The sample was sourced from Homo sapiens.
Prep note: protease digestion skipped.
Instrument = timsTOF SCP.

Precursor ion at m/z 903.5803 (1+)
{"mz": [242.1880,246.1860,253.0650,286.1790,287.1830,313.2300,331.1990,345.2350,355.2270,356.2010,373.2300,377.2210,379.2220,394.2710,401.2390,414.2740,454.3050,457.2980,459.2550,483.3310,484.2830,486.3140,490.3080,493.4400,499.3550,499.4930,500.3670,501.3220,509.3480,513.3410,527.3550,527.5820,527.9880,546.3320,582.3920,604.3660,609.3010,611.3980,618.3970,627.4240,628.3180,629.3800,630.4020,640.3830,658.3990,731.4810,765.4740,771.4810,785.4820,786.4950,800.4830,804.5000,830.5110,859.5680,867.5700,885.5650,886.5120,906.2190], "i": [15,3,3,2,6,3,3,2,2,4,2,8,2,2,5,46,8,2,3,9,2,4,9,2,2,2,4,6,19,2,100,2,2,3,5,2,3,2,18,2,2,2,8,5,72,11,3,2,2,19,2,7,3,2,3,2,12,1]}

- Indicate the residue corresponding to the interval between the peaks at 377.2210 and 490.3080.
  Delta = 113.0870; match: leucine or isoleucine (L/I) (residue mass 113.0841).

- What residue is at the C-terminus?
  V = valine.

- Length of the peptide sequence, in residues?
  Residue count: 8.

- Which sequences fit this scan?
  TALKIMKV - 99%

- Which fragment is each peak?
  242.1880 int(LK) | 246.1860 y2 | 286.1790 b3 | 313.2300 int(ALK) | 373.2300 int(KIM) | 377.2210 y3 | 414.2740 b4 | 486.3140 int(LKIM) | 490.3080 y4 | 499.3550 a5 | 501.3220 int(KIMK) | 509.3480 b5-H2O | 527.3550 b5 | 618.3970 y5 | 630.4020 a6 | 640.3830 b6-H2O | 658.3990 b6 | 731.4810 y6 | 785.4820 y7-NH3 | 786.4950 b7 | 885.5650 p-H2O

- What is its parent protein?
  Max-like protein X (MLX, Q9UH92), residues 206 to 213.

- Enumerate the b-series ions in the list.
  b3, b4, b5, b6 and b7.

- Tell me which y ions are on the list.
  y2, y3, y4, y5 and y6.